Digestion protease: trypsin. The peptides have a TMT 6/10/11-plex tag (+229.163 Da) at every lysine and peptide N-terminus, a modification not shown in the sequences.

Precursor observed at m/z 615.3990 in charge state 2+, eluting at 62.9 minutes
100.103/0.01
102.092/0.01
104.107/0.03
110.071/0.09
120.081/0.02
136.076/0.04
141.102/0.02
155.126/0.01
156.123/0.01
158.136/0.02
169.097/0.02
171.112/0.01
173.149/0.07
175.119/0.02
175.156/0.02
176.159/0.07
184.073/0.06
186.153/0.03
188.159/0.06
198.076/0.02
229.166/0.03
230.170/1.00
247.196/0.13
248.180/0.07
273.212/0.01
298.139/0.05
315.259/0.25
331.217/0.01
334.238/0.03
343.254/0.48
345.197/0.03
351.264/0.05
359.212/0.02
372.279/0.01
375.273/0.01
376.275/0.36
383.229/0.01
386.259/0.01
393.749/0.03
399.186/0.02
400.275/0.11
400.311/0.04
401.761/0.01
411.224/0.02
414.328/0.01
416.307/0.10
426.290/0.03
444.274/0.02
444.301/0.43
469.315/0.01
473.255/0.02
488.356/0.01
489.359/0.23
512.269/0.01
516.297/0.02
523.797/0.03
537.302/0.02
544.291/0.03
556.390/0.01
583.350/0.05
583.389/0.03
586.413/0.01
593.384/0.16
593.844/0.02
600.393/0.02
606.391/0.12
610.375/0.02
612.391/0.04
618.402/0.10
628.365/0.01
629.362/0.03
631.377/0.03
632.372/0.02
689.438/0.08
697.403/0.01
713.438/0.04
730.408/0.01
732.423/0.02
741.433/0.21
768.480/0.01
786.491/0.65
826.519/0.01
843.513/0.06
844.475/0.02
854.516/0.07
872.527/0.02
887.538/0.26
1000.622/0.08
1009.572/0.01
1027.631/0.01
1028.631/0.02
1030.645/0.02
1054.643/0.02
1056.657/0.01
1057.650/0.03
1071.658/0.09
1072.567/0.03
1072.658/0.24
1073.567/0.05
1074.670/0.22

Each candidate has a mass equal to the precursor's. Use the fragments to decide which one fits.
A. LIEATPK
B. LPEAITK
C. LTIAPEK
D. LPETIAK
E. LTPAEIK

The answer is E.

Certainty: almost certain
What each peak is: 376.275 -> y1, 489.359 -> y2, 618.402 -> y3, 689.438 -> y4, 786.491 -> y5, 393.749 -> y5++, 887.538 -> y6, 444.274 -> y6++, 343.254 -> b1, 444.301 -> b2, 612.391 -> b4, 741.433 -> b5, 854.516 -> b6, 600.393 -> y3-H2O, 768.480 -> y5-H2O, 426.290 -> b2-H2O, 315.259 -> a1, 416.307 -> a2, 713.438 -> a5, 826.519 -> a6, 606.391 -> parent-H2O++, 141.102 -> int. PA-CO, 169.097 -> int. PA, 298.139 -> int. PAE, 399.186 -> int. TPAE, 411.224 -> int. PAEI, 230.170 -> cleaved tag